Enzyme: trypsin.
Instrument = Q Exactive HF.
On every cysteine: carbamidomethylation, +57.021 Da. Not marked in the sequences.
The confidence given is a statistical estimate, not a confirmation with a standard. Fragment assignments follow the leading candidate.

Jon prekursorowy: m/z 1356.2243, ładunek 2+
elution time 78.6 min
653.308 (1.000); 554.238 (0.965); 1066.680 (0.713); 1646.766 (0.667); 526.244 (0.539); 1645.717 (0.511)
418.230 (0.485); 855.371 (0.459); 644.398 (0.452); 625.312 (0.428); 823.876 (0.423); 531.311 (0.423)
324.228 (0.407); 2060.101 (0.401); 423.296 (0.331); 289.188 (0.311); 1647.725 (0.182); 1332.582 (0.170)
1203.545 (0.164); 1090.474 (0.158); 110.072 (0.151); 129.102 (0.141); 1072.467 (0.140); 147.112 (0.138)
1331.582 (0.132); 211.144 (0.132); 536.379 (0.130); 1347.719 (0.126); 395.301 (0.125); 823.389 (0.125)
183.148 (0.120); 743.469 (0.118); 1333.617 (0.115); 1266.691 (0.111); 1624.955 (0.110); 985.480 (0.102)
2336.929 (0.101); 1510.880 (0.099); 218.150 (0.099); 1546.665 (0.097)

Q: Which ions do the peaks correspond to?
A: {"y1": 147.112, "y2": 218.150, "y3": 289.188, "y4": 418.230, "y5": 531.311, "y6": 644.398, "y7": 743.469, "y10": 1066.680, "b5": 554.238, "b6": 653.308, "b8": 855.371, "b12": 1331.582, "b14": 1546.665, "b15++": 823.389, "y1-H2O": 129.102, "a5": 526.244, "a6": 625.312, "precursor-NH3++": 1347.719, "int PL-CO": 183.148, "int PL": 211.144, "int PLL": 324.228, "int VPLL": 423.296, "int PLLVL": 536.379, "imm(H)": 110.072, "b12 isotope": 1332.582}

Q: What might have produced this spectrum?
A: AVMDHVSDSFLETNVPLLVLIEAAK, probability 0.99

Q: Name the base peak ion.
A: For m/z 653.308, the assignment is b6: the first 6 residues (AVMDHV), charge 1+.